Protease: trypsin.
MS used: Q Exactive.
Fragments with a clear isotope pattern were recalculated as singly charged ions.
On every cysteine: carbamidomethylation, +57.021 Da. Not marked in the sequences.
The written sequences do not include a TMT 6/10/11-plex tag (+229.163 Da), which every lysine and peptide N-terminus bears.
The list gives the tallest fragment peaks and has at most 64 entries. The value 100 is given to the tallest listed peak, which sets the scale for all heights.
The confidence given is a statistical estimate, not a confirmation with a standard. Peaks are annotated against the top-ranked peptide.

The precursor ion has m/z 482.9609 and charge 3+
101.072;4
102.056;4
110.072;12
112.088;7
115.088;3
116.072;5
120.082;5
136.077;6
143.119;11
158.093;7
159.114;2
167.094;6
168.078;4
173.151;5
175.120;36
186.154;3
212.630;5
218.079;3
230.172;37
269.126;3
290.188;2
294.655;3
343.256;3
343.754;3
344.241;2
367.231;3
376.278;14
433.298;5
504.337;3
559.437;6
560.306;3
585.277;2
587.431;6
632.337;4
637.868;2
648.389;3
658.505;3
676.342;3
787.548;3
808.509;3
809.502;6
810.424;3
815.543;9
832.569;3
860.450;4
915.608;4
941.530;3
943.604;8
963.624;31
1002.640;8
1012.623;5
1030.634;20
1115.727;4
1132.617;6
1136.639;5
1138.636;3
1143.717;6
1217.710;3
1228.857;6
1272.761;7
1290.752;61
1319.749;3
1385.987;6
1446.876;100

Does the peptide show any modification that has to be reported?
Yes. Reportable: deamidation on Q7.

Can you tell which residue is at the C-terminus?
Arginine (R)

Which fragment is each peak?
1446.876 p; 230.172 tag ion; 175.120 y1; 1030.634 b5; 815.543 b3; 1002.640 a5; 943.604 b4; 112.088 imm R-NH3; 158.093 y1-NH3; 1272.761 b7; 1143.717 b6; 559.437 a1; 587.431 b1; 1012.623 b5-H2O; 102.056 imm E; 915.608 a4; 1115.727 a6; 860.450 y7; 101.072 imm Q; 632.337 y5; 658.505 a2; 343.754 b2^2; 787.548 a3

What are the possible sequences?
KVEQSLQ[Deamidated]R
ID confidence: firm

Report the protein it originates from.
RNA polymerase-binding transcription factor DksA (dksA1, Q0KF75), residues 175 to 182 (shared; other genes: 1).

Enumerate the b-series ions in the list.
b1, b2, b3, b4, b5, b6 and b7.

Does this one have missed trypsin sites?
The number of missed sites is 1: after K1.